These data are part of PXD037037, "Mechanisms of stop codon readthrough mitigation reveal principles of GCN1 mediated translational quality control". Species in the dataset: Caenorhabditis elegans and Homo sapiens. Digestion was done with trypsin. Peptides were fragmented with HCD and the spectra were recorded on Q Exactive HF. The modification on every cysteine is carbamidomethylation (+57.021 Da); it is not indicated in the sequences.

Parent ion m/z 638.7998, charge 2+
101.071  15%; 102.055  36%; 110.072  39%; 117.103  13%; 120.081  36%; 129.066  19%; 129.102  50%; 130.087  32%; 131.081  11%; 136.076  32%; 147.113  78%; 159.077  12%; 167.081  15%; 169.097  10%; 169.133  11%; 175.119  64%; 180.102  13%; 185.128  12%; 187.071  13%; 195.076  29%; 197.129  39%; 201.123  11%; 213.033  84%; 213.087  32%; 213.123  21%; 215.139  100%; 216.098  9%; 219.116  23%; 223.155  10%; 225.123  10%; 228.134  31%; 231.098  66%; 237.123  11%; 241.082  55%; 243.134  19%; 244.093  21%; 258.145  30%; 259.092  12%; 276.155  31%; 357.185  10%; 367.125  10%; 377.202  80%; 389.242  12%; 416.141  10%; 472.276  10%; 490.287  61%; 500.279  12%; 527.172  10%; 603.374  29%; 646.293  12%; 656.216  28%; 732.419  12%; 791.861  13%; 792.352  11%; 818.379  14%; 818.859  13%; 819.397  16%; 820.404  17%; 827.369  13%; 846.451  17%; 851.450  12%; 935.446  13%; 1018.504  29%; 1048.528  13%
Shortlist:
  EEGDNEILTEK (secure)
Theoretical neutral mass: 1275.5830 Da
Mass error: +1.6 ppm
Share of listed intensity explained: 41%
Protein match: FACT complex subunit spt-16 (spt-16, Q9N5R9)
Position in protein: 410-420
Species: Caenorhabditis elegans
Order taken from the database: G3-D4
Peak assignments: 102.055: a1 | 129.102: y1-H2O | 130.087: y1-NH3 | 147.113: y1 | 231.098: a2 | 241.082: b2-H2O | 258.145: y2-H2O | 259.092: b2 | 276.155: y2 | 377.202: y3 | 416.141: internal EGDN | 472.276: y4-H2O | 490.287: y4 | 527.172: b5-H2O | 603.374: y5 | 656.216: b6-H2O | 732.419: y6 | 846.451: y7 | 1018.504: y9